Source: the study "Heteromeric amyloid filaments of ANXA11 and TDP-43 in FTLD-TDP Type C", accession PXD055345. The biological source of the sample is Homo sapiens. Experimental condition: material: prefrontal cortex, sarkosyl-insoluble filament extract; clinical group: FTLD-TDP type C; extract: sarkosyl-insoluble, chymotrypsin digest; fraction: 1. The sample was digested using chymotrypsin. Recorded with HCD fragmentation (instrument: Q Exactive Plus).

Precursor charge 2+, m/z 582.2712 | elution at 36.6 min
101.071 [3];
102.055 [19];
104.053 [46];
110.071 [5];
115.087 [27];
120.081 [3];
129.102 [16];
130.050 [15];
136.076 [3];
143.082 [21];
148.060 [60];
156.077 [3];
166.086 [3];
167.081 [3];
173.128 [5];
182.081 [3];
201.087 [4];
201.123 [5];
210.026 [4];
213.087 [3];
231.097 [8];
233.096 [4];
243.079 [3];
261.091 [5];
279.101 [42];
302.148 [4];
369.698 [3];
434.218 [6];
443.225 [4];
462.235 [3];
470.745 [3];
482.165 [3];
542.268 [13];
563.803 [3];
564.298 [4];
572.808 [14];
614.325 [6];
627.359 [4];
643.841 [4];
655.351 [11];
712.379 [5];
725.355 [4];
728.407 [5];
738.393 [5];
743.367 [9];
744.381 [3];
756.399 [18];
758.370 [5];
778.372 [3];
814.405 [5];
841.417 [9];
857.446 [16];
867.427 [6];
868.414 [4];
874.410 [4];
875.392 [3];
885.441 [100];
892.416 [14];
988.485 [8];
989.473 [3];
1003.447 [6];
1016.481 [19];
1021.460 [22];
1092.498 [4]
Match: AAENRLTEME
Conf.: very high
Modifications: none | Monoisotopic mass: 1162.5288 Da | Error: -0.9 ppm | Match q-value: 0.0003 | Order taken from the database: none
Ion assignments:
- y1, 148.060
- y2, 279.101
- y6, 778.372
- y7, 892.416
- y8, 1021.460
- y9, 1092.498
- b2, 143.082
- b5, 542.268
- b6, 655.351
- b7, 756.399
- b8, 885.441
- b8++, 443.225
- b9, 1016.481
- y1-H2O, 130.050
- y2-H2O, 261.091
- y7-H2O, 874.410
- y7-NH3, 875.392
- y8-H2O, 1003.447
- b7-H2O, 738.393
- b7-H2O++, 369.698
- b8-H2O, 867.427
- b8-NH3, 868.414
- b8-H2O++, 434.218
- a2, 115.087
- a6, 627.359
- a7, 728.407
- a8, 857.446
- a9, 988.485
- int AE, 201.087
- int TE-H2O, 213.087
- int TE, 231.097
- imm(E), 102.055
- imm(M), 104.053